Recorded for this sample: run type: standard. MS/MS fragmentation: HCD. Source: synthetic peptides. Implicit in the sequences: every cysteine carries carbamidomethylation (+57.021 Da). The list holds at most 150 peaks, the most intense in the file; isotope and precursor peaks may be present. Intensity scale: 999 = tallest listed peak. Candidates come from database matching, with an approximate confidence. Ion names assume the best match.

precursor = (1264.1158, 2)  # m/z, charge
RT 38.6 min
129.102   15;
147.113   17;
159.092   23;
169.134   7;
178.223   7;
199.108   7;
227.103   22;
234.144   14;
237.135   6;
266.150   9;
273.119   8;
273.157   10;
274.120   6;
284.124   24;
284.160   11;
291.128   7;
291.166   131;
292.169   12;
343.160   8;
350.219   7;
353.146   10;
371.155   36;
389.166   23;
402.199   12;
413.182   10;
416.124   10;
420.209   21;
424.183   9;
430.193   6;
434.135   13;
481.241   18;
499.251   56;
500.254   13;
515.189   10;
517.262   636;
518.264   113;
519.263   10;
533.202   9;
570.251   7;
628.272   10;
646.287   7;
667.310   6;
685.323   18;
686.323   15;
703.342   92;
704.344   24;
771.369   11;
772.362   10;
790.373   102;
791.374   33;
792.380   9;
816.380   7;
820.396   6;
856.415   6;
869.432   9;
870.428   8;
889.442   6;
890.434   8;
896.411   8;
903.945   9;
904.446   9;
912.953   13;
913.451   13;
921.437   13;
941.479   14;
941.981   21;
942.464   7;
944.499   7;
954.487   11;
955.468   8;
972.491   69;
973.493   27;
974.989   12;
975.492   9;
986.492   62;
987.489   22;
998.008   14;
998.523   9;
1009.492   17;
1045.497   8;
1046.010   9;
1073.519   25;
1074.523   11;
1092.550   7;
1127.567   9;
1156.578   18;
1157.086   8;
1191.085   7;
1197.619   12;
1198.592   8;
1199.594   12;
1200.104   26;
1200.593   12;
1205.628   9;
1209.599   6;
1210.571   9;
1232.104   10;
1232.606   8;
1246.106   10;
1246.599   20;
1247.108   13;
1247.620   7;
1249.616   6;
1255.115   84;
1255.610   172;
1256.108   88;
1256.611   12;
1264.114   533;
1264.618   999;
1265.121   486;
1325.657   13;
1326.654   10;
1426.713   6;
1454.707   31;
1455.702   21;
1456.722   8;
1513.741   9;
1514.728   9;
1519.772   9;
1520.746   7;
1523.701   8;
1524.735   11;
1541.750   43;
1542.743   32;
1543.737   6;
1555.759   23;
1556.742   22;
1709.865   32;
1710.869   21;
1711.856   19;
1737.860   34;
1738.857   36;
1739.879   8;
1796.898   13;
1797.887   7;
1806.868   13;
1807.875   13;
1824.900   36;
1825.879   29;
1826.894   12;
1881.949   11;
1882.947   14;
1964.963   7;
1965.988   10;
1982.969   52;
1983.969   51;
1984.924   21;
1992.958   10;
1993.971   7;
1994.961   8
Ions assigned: 147.113 -> y1 | 234.144 -> y2 | 291.166 -> y3 | 420.209 -> y4 | 517.262 -> y5 | 703.342 -> y6 | 790.373 -> y7 | 889.442 -> y8 | 986.492 -> y9 | 1073.519 -> y10 | 856.415 -> y16^2 | 1881.949 -> y18 | 941.479 -> y18^2 | 998.008 -> y19^2 | 1127.567 -> y21^2 | 1199.594 -> y23^2 | 434.135 -> b4 | 533.202 -> b5 | 646.287 -> b6 | 972.491 -> b9 | 1197.619 -> b12 | 1325.657 -> b13 | 1454.707 -> b14 | 1541.750 -> b15 | 771.369 -> b15^2 | 1737.860 -> b17 | 869.432 -> b17^2 | 1824.900 -> b18 | 912.953 -> b18^2 | 129.102 -> y1-H2O | 273.157 -> y3-H2O | 402.199 -> y4-H2O | 499.251 -> y5-H2O | 685.323 -> y6-H2O | 772.362 -> y7-H2O | 416.124 -> b4-H2O | 515.189 -> b5-H2O | 628.272 -> b6-H2O | 954.487 -> b9-H2O | 955.468 -> b9-NH3 | 1806.868 -> b18-H2O | 903.945 -> b18-H2O^2 | 1992.958 -> b19-H2O | 1045.497 -> b20-H2O^2 | 944.499 -> a9 | 1426.713 -> a14 | 1513.741 -> a15 | 1709.865 -> a17 | 1796.898 -> a18 | 1255.115 -> prec-H2O^2 | 1255.610 -> prec-NH3^2 | 1264.114 -> prec^2 | 199.108 -> int. PE-CO | 227.103 -> int. PE | 266.150 -> int. SPV-H2O | 274.120 -> int. SW | 284.124 -> int. PEG | 284.160 -> int. SPV | 371.155 -> int. PEGS | 413.182 -> int. WPE | 570.251 -> int. PGAQES | 159.092 -> immonium W | 292.169 -> y3 iso1 | 500.254 -> y5-H2O iso1 | 518.264 -> y5 iso1 | 519.263 -> y5 iso2 | 686.323 -> y6-H2O iso1 | 704.344 -> y6 iso1 | 791.374 -> y7 iso1 | 792.380 -> y7 iso2 | 904.446 -> b18-H2O^2 iso1 | 913.451 -> b18^2 iso1 | 941.981 -> y18^2 iso1 | 973.493 -> b9 iso1 | 987.489 -> y9 iso1 | 1074.523 -> y10 iso1 | 1200.104 -> y23^2 iso1 | 1256.108 -> prec-NH3^2 iso1 | 1256.611 -> prec-NH3^2 iso2 | 1264.618 -> prec^2 iso1 | 1265.121 -> prec^2 iso2 | 1326.654 -> b13 iso1 | 1455.702 -> b14 iso1 | 1542.743 -> b15 iso1 | 1543.737 -> b15 iso2 | 1710.869 -> a17 iso1 | 1738.857 -> b17 iso1 | 1797.887 -> a18 iso1 | 1807.875 -> b18-H2O iso1 | 1882.947 -> y18 iso1 | 1993.971 -> b19-H2O iso1 | 1994.961 -> b19-H2O iso2
Proposed peptide: ESGCVLGLRPGAQESPVSWPEGSK (0.99)
Modifications: only the fixed ones
Molecular formula: C108H171N31O37S
Mass error: -0.1 ppm
Explained intensity: 87%
Residues whose order the peaks leave open: S2-G3, G7-L8, P10-A12